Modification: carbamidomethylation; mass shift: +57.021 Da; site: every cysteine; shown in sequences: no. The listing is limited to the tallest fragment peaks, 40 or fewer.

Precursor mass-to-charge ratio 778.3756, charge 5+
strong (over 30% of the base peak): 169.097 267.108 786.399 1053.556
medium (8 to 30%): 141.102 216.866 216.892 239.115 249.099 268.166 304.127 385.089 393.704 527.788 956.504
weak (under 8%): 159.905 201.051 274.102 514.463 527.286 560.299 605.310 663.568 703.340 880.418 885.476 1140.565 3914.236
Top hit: HEPLQPAAHHSAEPAEAGKAETSEGSGSAPAVPEASASPK
Reliability: toss-up, 60%
Precursor neutral mass: 3886.842 Da
Peak annotations: {"786.40": "y8", "1053.56": "y11", "267.11": "b2", "169.10": "int PA", "268.17": "int PAV", "239.12": "a2", "249.10": "b2-H2O", "956.50": "y10", "393.70": "y8++", "141.10": "int PA-CO", "527.29": "y11++", "885.48": "y9", "560.30": "y6", "703.34": "b13++", "605.31": "b5", "274.10": "int SEG"}

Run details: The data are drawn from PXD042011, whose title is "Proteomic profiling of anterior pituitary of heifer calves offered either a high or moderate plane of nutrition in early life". This sample is of Bos taurus origin. Conditions of this sample: material: anterior pituitary; time: 21 weeks of age. For digestion, trypsin was used. Fragmentation: HCD; instrument: Q Exactive HF.